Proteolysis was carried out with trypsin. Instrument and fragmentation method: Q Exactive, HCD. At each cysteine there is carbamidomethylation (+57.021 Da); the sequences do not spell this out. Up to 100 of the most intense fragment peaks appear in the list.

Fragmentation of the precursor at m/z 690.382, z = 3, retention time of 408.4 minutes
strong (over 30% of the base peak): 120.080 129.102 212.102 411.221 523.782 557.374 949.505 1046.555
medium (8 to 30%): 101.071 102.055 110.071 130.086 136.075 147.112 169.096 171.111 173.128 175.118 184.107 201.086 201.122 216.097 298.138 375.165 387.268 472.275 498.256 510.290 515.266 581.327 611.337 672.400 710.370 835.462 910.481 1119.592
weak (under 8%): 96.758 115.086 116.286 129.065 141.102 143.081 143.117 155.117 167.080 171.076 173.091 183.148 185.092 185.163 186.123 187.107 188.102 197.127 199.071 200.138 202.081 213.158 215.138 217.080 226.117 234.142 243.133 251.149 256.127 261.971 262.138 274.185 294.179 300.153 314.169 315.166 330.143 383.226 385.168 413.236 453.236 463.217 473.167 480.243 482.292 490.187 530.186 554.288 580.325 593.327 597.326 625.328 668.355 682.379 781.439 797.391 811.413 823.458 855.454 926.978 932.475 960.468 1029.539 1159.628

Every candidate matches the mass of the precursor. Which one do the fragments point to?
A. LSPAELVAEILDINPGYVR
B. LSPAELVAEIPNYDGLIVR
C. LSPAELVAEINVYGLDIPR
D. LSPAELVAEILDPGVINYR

Choose B, LSPAELVAEIPNYDGLIVR. Per candidate, the matched b and y ions number 11 for A, 15 for B, 10 for C and 10 for D.

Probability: 0.99
Assigned peaks: 102.055 -> immonium E, 136.075 -> immonium Y, 141.102 -> internal-PA-CO, 143.117 -> internal-VA-CO, 167.080 -> internal-SP-H2O, 169.096 -> internal-PA, 171.111 -> internal-VA, 173.091 -> internal-AE-CO, 173.128 -> a2, 175.118 -> y1, 184.107 -> internal-PN-CO, 185.092 -> internal-SP, 185.163 -> internal-LV-CO, 201.086 -> internal-AE, 201.122 -> b2, 212.102 -> internal-PN, 213.158 -> internal-LV, 215.138 -> internal-EL-CO, 243.133 -> internal-EL, 256.127 -> internal-SPA, 274.185 -> y2, 298.138 -> internal-PAE, 300.153 -> internal-VAE, 314.169 -> internal-AEL, 375.165 -> internal-PNY, 385.168 -> internal-SPAE, 387.268 -> y3, 411.221 -> internal-PAEL, 413.236 -> internal-AELV, 480.243 -> b5-H2O, 490.187 -> internal-PNYD, 498.256 -> b5, 510.290 -> internal-PAELV, 515.266 -> y9-NH3 2+, 523.782 -> y9 2+, 557.374 -> y5, 580.325 -> y10 2+, 581.327 -> internal-PAELVA, 593.327 -> b6-H2O, 611.337 -> b6, 672.400 -> y6, 781.439 -> b8, 835.462 -> y7, 910.481 -> b9, 932.475 -> y8-NH3, 949.505 -> y8, 1029.539 -> y9-NH3, 1046.555 -> y9